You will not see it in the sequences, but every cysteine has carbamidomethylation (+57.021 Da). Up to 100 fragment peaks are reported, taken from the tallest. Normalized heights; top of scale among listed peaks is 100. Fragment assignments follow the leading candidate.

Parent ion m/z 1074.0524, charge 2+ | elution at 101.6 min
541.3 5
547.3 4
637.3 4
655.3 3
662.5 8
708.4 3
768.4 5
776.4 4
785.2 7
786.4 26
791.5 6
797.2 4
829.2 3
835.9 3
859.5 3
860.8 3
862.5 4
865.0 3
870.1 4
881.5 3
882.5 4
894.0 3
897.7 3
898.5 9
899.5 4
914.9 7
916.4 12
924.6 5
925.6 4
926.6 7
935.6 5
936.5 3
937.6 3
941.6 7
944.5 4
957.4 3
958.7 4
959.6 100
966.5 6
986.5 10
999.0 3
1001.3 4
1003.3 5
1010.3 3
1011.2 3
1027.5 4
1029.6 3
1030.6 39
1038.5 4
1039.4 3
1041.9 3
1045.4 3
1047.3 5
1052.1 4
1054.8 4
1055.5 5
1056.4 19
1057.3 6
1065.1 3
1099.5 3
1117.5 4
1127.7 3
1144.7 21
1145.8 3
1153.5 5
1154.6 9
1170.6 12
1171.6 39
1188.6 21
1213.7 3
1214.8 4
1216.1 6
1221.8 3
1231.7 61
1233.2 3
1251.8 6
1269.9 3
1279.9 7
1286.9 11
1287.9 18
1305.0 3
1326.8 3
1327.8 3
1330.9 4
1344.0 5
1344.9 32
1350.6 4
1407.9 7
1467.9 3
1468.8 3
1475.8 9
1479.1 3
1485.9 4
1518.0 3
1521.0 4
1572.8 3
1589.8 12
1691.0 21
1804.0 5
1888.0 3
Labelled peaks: y6 (662.5); y7 (791.5); y8 (862.5); y9 (959.6); y10 (1030.6); y11 (1144.7); y12 (1231.7); y13 (1344.9); y14 (1475.8); y15 (1589.8); y16 (1691.0); y17 (1804.0); y18++ (966.5); b8 (916.4); b11 (1188.6); b18 (1888.0); y9-H2O (941.6); y12-H2O (1213.7); y12-NH3 (1214.8); y13-H2O (1326.8); b5-NH3 (541.3); b6-NH3 (655.3); b7-NH3 (786.4); b8-H2O (898.5); b9-NH3 (986.5); b10-H2O (1099.5); b11-H2O (1170.6); b11-NH3 (1171.6); b14-NH3 (1468.8); y11 13C (1145.8)
Suggested sequence: QSQITNMLSNAPAETSTLIK
Confidence: confident
Modifications: none
Monoisotopic mass: 2146.0940 Da
Mass error: -1.7 ppm
Matched intensity: 61%
Bond coverage: 14 of 19
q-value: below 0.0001
Source protein: Ribonuclease BN (NWMN_1821, A0A0H3K978)
Taxon: Staphylococcus aureus

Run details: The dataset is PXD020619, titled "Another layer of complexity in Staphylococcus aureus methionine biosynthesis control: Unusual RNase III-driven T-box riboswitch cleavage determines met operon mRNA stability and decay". Sample origin: Staphylococcus aureus subsp. aureus str. Newman. The peptides result from digestion with trypsin. Fragmentation: CID. The fragment scans are low resolution (about ±0.5 m/z).